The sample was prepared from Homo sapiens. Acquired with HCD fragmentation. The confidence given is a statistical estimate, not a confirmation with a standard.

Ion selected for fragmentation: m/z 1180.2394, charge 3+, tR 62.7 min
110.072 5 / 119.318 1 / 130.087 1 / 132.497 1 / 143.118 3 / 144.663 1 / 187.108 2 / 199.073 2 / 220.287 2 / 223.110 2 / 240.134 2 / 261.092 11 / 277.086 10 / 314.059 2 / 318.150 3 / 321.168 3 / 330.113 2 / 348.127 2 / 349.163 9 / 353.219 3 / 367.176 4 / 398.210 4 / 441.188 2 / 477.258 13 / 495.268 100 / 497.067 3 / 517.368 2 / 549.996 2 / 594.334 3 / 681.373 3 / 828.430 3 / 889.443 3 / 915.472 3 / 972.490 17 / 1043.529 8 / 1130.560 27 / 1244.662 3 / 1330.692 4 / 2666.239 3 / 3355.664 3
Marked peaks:
398.210: y4
495.268: y5 +P
594.334: y6 +V
681.373: y7 +S
828.430: y8 +F
915.472: y9 +S
972.490: y10 +G
1043.529: y11 +A
1130.560: y12 +S
1330.692: y14 +SI
130.087: y1-NH3
199.073: b2-H2O
187.108: internal SV
261.092: internal ME
349.163: internal PGGH
110.072: imm(H)
Putative IDs:
1. [Acetyl]-SSVQYC[Carbamidomethyl]QAKLNELSKGLMESISAGSFSVPGGHK (prob. 0.90)
Modifications: acetylation on the N-terminus and carbamidomethylation on C6
Elemental formula: C152H244N42O51S2
Calculated mass: 3537.7232 Da
Error: -7.6 ppm
Intensity explained: 72%
Bonds covered: 10 of 32
Organism: Homo sapiens
Measured neutral mass: 3537.696 Da
Residues the ladder does not order: S1-E19, S20-I21, G30-K33